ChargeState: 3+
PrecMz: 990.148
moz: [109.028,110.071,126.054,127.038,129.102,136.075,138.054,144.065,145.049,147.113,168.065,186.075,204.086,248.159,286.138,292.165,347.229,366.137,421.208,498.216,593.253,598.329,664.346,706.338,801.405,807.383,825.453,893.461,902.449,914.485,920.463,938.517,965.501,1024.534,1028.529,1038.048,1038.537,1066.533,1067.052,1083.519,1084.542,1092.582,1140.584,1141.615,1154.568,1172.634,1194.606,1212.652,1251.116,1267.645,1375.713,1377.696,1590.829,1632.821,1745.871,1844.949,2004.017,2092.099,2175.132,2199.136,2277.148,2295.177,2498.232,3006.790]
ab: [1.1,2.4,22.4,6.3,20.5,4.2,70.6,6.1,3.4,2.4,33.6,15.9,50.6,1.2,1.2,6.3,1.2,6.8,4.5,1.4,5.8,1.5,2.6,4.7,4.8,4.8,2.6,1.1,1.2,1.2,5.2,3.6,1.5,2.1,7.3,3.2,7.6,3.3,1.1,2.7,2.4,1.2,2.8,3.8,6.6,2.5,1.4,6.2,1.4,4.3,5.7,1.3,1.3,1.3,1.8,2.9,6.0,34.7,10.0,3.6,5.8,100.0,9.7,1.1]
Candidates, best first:
1. YKEGDLTLYAINLHNVTK with an N-glycan of about 876 Da, composition not settled (confidence 90%)
Ion assignments:
  2295.177 Y1
  138.054 ox HexNAc fragment
  204.086 ox HexNAc
  2092.099 Y0
  168.065 ox HexNAc-2H2O
  129.102 y1-18
  186.075 ox HexNAc-H2O
  2498.232 Y2
  366.137 ox HexHexNAc
  1154.568 b10
  292.165 b2
  144.065 ox HexNAc fragment
  593.253 b5
  920.463 b8
  807.383 b7
  706.338 b6
  421.208 b3
  1267.645 b11
  136.075 Imm-Y
  1844.949 b16
  1083.519 b9
  825.453 y7
  1172.634 y10
  110.071 Imm-H
  147.113 y1
  1745.871 b15
  598.329 y5
  347.229 y3
  902.449 b8-18
  248.159 y2
  286.138 internal GDL

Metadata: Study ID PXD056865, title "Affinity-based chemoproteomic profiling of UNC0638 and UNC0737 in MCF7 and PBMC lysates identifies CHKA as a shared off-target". The sample was taken from Homo sapiens. Recorded for this sample: strain: peripheral blood mononuclear cells; material: whole cell lysate; extract: affinity pull-down on immobilised UNC0965 (biotinylated UNC0638). The proteins underwent trypsin digestion. The data come from Q Exactive. Peaks come from MaxQuant's processed lists, in which most multiply charged fragments are given as 1+.